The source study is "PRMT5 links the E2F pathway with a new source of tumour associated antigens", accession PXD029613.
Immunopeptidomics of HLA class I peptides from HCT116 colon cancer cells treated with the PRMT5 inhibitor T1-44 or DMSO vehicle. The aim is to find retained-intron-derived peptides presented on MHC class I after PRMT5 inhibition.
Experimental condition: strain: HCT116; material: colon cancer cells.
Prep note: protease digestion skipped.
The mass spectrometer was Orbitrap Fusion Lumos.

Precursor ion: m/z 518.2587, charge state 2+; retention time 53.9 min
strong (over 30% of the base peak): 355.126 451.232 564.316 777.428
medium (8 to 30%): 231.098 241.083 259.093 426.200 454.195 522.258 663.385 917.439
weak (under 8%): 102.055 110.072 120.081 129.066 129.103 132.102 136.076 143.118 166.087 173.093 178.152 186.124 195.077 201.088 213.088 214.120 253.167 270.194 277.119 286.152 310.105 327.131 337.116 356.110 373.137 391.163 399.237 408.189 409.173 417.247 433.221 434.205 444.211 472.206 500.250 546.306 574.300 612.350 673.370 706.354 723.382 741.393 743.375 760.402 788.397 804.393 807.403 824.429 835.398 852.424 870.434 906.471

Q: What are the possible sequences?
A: EENVIREF [very strong]

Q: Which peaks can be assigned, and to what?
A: 166.087: y1, 451.232: y3, 564.316: y4, 663.385: y5, 777.428: y6, 906.471: y7, 259.093: b2, 373.137: b3, 472.206: b4, 741.393: b6, 870.434: b7, 277.119: y2-H2O, 433.221: y3-H2O, 434.205: y3-NH3, 546.306: y4-H2O, 760.402: y6-NH3, 241.083: b2-H2O, 355.126: b3-H2O, 356.110: b3-NH3, 454.195: b4-H2O, 723.382: b6-H2O, 852.424: b7-H2O, 102.055: a1, 231.098: a2, 444.211: a4, 186.124: int(NV-CO), 214.120: int(NV), 270.194: int(IR), 286.152: int(RE), 399.237: int(IRE), 120.081: Imm-F